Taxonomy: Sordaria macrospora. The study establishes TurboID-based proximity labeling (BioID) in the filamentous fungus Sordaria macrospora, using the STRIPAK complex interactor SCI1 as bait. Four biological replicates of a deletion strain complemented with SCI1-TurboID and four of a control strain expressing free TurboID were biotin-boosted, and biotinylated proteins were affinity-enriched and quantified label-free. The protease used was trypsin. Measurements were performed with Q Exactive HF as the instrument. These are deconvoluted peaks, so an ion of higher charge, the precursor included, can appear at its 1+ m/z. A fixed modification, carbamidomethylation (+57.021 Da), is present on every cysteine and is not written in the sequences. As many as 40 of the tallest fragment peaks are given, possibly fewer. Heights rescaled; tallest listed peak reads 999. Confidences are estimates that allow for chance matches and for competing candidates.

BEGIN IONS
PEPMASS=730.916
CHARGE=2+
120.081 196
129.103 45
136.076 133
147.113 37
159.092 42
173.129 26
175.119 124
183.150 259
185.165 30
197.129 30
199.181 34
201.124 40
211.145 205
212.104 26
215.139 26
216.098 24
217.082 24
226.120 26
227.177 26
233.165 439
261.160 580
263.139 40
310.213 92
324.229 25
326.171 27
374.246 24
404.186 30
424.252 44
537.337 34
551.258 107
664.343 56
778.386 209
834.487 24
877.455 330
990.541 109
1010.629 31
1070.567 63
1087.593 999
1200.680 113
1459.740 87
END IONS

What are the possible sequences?
LFLPIVNLFNDR - 99%

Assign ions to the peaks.
120.081 is immonium F, 175.119 is y1, 183.150 is LP-CO internal, 211.145 is LP internal, 233.165 is a2, 261.160 is b2, 310.213 is PIV internal, 324.229 is LPI internal, 374.246 is b3, 404.186 is y3, 537.337 is PIVNL internal, 551.258 is y4, 664.343 is y5, 778.386 is y6, 877.455 is y7, 990.541 is y8, 1070.567 is y9-NH3, 1087.593 is y9, 1200.680 is y10

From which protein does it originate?
Nudix hydrolase domain-containing protein (SMACR_00549, A0A8S8ZXD2), residues 139 to 150.

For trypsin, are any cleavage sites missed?
There are none.